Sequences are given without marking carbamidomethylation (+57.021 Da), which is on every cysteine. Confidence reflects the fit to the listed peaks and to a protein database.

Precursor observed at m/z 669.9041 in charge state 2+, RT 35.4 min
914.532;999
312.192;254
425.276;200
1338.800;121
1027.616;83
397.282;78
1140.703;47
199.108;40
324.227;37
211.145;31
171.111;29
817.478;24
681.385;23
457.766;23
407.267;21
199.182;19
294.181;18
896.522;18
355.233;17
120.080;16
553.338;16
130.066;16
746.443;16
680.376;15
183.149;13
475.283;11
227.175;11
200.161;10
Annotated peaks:
475.283 y4
746.443 y7 +SAL
817.478 y8 +A
914.532 y9 +P
457.766 y9 2+
1027.616 y10 +I
1140.703 y11 +I
199.108 b2 +TP
312.192 b3 +I
425.276 b4 +I
896.522 y9-H2O
294.181 b3-H2O
407.267 b4-H2O
171.111 a2
397.282 a4
1338.800 p
183.149 int(PI-CO)
199.182 int(II-CO)
211.145 int(PI)
227.175 int(II)
324.227 int(PII)
355.233 int(LLQ)
553.338 int(PASALL)
Proposed peptide: TPIIPASALLQSK
Match confidence: 99%
PTMs: none
Calculated monoisotopic mass: 1337.7919 Da
Explained intensity: 96%
Bond coverage: 6 of 12
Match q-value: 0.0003
Protein's organism: Cucumis melo
Measured neutral mass: 1337.794 Da

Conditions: The sample is from Cucumis melo var. momordica. The sample: material: phloem sap extracellular vesicles. The enzyme used for digestion was trypsin. The measurements were made on TripleTOF 5600.